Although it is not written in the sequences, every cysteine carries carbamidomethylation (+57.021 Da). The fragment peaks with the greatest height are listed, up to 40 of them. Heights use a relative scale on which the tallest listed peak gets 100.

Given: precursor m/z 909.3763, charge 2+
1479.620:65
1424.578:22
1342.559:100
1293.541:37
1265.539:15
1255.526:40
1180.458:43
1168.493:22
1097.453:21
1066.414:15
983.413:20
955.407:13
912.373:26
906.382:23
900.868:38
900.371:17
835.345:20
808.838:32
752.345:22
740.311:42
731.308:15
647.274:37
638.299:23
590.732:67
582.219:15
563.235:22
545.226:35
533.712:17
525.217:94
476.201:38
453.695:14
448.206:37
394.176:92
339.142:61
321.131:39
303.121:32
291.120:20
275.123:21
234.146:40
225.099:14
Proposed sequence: NSHHSSANACNIMCSK
Confidence in the match: very strong, 99%
Could also be: none in contention
Modifications: only the fixed ones; Elemental formula: C69H112N26O26S3; Calculated monoisotopic mass: 1816.7403 Da; Precursor error: -1.3 ppm; Share of listed intensity explained: 94%; Cleavages seen: 13 of 15; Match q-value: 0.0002; Precursor neutral mass: 1816.738 Da; Residues whose order the peaks leave open: N1-S2, S15-K16
Assignments:
mz,ion
234.15,y2
394.18,y3
525.22,y4
638.30,y5
752.35,y6
912.37,y7
983.41,y8
1097.45,y9
1168.49,y10
1255.53,y11
1342.56,y12
1479.62,y13
740.31,y13^2
808.84,y14^2
339.14,b3
476.20,b4
563.24,b5
835.35,b8
906.38,b9
453.70,b9^2
1066.41,b10
533.71,b10^2
1180.46,b11
590.73,b11^2
1293.54,b12
647.27,b12^2
1424.58,b13
731.31,y13-18^2
321.13,b3-18
545.23,b5-18
582.22,b11-17^2
448.21,a4
1265.54,a12
900.37,p-18^2
900.87,p-17^2
225.10,int SH

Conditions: The sample originates from Mustela nigripes. Experimental condition: material: semen (pooled by diet group); method: C18 nanoLC 60 min, Orbitrap Exploris 480, data-dependent acquisition. The proteins underwent trypsin digestion.